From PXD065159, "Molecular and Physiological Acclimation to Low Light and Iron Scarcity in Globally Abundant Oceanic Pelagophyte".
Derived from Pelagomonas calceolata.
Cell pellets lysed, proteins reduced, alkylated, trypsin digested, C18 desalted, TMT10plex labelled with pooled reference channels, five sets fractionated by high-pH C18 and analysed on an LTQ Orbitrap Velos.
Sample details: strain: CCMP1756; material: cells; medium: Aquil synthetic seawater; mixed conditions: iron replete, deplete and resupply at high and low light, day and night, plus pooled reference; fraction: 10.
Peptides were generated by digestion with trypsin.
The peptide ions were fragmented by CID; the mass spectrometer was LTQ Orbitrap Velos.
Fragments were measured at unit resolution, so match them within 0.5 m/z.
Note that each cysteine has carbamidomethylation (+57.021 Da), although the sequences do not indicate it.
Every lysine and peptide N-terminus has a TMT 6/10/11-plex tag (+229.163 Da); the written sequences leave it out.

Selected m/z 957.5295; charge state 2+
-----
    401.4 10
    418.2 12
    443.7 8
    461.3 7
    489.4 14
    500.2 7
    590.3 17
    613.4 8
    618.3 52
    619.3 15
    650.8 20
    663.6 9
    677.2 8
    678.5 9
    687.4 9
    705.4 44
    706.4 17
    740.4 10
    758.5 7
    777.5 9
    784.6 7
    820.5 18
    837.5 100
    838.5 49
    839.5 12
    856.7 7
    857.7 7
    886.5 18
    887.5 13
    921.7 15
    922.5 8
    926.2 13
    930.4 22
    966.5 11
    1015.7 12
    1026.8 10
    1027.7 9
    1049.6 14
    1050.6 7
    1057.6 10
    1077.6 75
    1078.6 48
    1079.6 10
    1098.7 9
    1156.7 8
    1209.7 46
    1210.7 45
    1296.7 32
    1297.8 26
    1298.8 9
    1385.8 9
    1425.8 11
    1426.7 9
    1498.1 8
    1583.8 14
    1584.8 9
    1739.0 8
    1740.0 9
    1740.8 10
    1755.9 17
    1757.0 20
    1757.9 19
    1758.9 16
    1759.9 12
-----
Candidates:
- TSAESPFQPPLELLR	confident, 98%
PTMs: only the fixed ones | Calculated mass: 1913.0461 Da | Taxon: Pelagomonas calceolata | Observed mass: 1913.044 Da | Order taken from the database: P6-Q8, P10-E12
Assignments: 401.4 = y(3), 418.2 = b(2), 461.3 = a(3), 489.4 = b(3), 590.3 = a(4), 618.3 = b(4), 619.3 = b(4) isotope, 677.2 = a(5), 687.4 = b(5)-H2O, 705.4 = b(5), 706.4 = b(5) isotope, 740.4 = y(6), 820.5 = y(7)-NH3, 837.5 = y(7), 838.5 = y(7) isotope, 1049.6 = a(8), 1077.6 = b(8), 1078.6 = b(8) isotope, 1156.7 = b(9)-H2O, 1209.7 = y(10), 1296.7 = y(11), 1297.8 = y(11) isotope, 1425.8 = y(12), 1426.7 = y(12) isotope, 1583.8 = y(14), 1584.8 = y(14) isotope, 1740.0 = b(14), 1740.8 = b(14) isotope